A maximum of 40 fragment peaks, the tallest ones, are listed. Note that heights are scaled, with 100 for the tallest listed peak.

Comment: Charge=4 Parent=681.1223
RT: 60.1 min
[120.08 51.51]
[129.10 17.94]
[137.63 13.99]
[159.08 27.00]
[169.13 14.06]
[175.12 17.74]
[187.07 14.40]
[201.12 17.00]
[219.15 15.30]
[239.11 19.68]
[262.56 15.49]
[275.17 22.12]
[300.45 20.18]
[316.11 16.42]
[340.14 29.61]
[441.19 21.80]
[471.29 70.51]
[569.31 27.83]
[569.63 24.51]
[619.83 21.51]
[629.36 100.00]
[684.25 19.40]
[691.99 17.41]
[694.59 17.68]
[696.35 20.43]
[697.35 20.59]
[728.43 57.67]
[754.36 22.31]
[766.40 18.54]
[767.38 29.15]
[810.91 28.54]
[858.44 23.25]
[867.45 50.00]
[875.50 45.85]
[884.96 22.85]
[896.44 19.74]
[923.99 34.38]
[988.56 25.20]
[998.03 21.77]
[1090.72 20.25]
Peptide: AMHTPKPSVGEEKDIIIFVGTPVQK [strong]
PTMs: none; Error: +1.1 ppm; Share of listed intensity explained: 60%; Organism: Homo sapiens; Order not shown by the fragments: A1-H3, P5-D14, G20-T21, P22-V23, Q24-K25
Fragment annotation: 275.17: y2, 471.29: y4, 629.36: y6, 728.43: y7, 875.50: y8, 340.14: b3, 441.19: b4, 754.36: b14^2, 810.91: b15^2, 867.45: b16^2, 923.99: b17^2, 129.10: y1-18, 858.44: b16-18^2, 159.08: GT internal, 187.07: GE internal, 239.11: HT internal, 316.11: GEE internal, 120.08: imm. F

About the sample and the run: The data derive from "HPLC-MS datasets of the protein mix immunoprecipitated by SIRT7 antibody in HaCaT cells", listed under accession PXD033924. Organism(s): Homo sapiens. The study asks which proteins interact with the deacetylase SIRT7 in human keratinocytes, as part of work on how resveratrol protects skin from radiation injury. SIRT7 was immunoprecipitated from HaCaT cells without irradiation or after 8 Gy X-ray irradiation, and the co-precipitated proteins were identified by LC-MS/MS. The sample: strain: HaCaT; material: keratinocyte cell lysate; medium: DMEM with 10% fetal bovine serum. Proteolysis was carried out with trypsin. Spectra from Orbitrap Fusion, fragmentation method HCD.